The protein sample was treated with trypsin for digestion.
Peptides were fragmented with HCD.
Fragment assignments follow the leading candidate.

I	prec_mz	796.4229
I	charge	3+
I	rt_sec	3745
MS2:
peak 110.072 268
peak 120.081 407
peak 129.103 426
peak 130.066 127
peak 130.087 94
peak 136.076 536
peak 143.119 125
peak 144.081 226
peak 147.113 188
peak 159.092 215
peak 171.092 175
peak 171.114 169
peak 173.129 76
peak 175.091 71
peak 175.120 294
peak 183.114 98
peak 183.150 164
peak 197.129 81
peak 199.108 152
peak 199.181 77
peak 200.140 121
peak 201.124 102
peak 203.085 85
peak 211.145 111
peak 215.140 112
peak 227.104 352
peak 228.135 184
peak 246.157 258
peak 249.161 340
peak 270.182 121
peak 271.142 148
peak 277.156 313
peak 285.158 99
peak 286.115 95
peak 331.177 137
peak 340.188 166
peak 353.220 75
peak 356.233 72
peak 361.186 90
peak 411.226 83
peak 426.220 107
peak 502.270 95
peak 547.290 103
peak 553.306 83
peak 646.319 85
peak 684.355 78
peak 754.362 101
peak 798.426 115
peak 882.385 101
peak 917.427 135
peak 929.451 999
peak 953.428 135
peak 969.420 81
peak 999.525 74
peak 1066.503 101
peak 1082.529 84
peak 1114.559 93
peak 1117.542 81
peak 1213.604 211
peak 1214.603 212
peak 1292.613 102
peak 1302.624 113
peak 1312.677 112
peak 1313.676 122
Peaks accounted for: 136.076 (imm Y), 175.120 (y1), 110.072 (imm H), 171.114 (b2), 917.427 (y8), 143.119 (a2), 270.182 (b3), 1302.624 (y12), 426.220 (y4), 754.362 (y7), 1117.542 (y10)
Top candidate: LGVVAGLGVYGVANSLYNVDGGHR
Posterior probability: 90%
Alternatives: -
Chemical formula: C106H167N31O32 | Matched intensity: 19% | Bond coverage: 8 of 23 | Measured neutral mass: 2386.247 Da | Residues whose order the peaks leave open: L1-G2, V4-V12, A13-N14, S15-L16, N18-D20, G21-H23
Likely also present: IYVGNIPWGIDDAR/2 at m/z 794.91, with 246.157 (y2), 277.156 (b2), 361.186 (y3), 547.290 (b5), 646.319 (y6), 929.451 (y8), 1213.604 (y11), 1312.677 (y12)